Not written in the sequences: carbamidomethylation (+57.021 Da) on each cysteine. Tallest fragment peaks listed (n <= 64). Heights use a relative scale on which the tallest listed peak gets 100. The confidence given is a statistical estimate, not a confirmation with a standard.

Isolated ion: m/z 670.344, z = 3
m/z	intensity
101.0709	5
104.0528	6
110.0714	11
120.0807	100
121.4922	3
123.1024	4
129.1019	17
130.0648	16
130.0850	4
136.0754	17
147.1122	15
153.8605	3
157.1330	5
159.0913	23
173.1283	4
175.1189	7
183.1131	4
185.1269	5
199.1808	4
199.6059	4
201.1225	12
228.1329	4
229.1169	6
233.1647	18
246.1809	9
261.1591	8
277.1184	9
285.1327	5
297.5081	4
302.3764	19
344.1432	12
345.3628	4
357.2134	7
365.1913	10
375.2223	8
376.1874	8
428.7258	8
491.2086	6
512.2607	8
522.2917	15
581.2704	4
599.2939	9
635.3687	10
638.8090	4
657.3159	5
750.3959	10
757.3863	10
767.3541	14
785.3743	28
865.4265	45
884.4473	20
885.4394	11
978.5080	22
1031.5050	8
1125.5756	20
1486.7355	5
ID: VQHFSWVFLDDIFEVK
Confidence in the match: secure
Chemical formula: C98H137N21O25; Monoisotopic mass: 2008.0094 Da; Bond coverage: 14 of 15; Observed mass: 2008.010 Da
Assigned peaks: 101.07 (Imm-Q) | 110.07 (Imm-H) | 120.08 (Imm-F) | 129.10 (y(1)-H2O) | 130.09 (y(1)-NH3) | 147.11 (y(1)) | 159.09 (Imm-W) | 201.12 (int(LD-CO)) | 228.13 (b(2)) | 229.12 (int(LD)) | 233.16 (int(FL-CO)) | 246.18 (y(2)) | 261.16 (int(FL)) | 277.12 (int(FE)) | 285.13 (int(HF)) | 344.14 (int(LDD)) | 357.21 (y(3)-H2O) | 365.19 (b(3)) | 375.22 (y(3)) | 376.19 (int(FLD)) | 491.21 (int(FLDD)) | 512.26 (b(4)) | 522.29 (y(4)) | 599.29 (b(5)) | 635.37 (y(5)) | 750.40 (y(6)) | 767.35 (b(6)-H2O) | 785.37 (b(6)) | 865.43 (y(7)) | 884.45 (b(7)) | 885.44 (b(7)+i) | 978.51 (y(8)) | 1031.51 (b(8)) | 1125.58 (y(9))

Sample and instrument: The study's record names Mus musculus and Rattus norvegicus. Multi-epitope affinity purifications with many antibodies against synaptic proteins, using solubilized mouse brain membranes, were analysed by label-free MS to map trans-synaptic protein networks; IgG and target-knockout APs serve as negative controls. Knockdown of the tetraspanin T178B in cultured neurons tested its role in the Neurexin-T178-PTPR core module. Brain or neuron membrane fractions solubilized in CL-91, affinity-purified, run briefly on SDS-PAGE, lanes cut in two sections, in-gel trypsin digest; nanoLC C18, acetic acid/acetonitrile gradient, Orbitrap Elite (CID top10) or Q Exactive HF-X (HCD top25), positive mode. Protease for the digest: trypsin. The method of fragmentation was HCD.